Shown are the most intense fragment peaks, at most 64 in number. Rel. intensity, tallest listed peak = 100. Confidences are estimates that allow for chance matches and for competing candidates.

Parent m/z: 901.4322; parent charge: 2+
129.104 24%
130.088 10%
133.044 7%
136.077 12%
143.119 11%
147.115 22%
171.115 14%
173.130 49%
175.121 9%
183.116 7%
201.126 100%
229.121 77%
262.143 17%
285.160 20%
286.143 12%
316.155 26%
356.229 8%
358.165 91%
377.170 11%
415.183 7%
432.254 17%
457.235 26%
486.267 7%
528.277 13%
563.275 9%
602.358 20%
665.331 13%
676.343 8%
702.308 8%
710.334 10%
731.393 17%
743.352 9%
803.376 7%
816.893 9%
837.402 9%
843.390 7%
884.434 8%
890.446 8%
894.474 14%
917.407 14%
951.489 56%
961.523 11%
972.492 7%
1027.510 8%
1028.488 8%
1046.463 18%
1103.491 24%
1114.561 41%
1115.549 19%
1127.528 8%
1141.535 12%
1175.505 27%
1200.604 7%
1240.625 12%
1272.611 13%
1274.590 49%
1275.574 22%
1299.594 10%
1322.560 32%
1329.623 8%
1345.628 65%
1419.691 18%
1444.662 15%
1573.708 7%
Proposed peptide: DIEVAC(cam)YGYEGIDAVK (0.99)
Modified residues: carbamidomethylation on C6 | Share of listed intensity explained: 55% | Bonds covered: 11 of 15 | From protein: Eukaryotic translation initiation factor 2 subunit 1 (EIF2S1, P05198) | Position in protein: 194-209
Ion assignments: y_1-H2O 129.104, y_1-NH3 130.088, immonium C(cam) 133.044, immonium Y 136.077, internal VA-CO 143.119, y_1 147.115, internal VA 171.115, a_2 201.126, b_2 229.121, internal GID 286.143, b_3 358.165, y_4 432.254, b_4 457.235, b_5 528.277, y_6 602.358, y_7 731.393, y_8 894.474, y_9 951.489, y_10 1114.561, y_11 1274.590, y_12 1345.628

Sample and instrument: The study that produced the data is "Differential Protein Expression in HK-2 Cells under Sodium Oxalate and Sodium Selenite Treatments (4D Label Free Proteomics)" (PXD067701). Sample: Homo sapiens. Sample conditions: strain: HK-2; material: cells. Proteins were proteolysed with trypsin. The mass spectrometer used was Q Exactive, with HCD as the fragmentation method.